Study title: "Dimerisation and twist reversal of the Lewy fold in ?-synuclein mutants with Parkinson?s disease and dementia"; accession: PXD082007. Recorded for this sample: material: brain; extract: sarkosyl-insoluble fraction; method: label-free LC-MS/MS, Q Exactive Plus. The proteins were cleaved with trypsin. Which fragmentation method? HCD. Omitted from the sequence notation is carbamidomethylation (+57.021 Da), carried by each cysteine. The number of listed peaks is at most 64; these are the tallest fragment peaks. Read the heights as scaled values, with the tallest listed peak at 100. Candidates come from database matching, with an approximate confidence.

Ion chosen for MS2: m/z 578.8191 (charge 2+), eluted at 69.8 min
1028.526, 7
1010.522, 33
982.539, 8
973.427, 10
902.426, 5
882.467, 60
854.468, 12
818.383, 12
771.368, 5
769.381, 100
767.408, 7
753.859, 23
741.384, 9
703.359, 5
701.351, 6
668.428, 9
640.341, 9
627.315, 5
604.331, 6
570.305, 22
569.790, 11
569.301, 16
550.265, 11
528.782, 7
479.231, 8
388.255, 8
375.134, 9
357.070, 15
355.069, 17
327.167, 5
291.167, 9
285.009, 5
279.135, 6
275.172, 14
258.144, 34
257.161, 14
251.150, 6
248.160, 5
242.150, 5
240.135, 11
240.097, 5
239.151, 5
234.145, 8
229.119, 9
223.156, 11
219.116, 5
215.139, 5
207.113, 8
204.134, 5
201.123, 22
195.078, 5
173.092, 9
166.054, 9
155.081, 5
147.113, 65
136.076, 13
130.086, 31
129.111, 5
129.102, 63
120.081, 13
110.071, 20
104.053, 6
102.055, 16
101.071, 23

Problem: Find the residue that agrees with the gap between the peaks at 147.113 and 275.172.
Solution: A residue mass of 128.059, that of glutamine (Q), matches the observed gap of 128.059.

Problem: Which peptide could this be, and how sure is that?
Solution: (ac)-AALRDAEIQK [confident]

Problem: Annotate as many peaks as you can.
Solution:
- b7, 769.381
- y1, 147.113
- y1-H2O, 129.102
- b8, 882.467
- y2-NH3, 258.144
- b9, 1010.522
- y1-NH3, 130.086
- immonium Q, 101.071
- precursor-NH3++, 570.305
- immonium E, 102.055
- b5, 569.301
- y2-H2O, 257.161
- y2, 275.172
- a8, 854.468
- a7, 741.384
- b6, 640.341
- y3, 388.255
- internal IQ, 242.150
- y6, 703.359

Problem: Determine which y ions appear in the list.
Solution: y1, y2, y3 and y6.

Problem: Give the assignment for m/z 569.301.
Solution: The peak at m/z 569.301 belongs to b5, i.e. the first 5 residues (AALRD), charge 1+.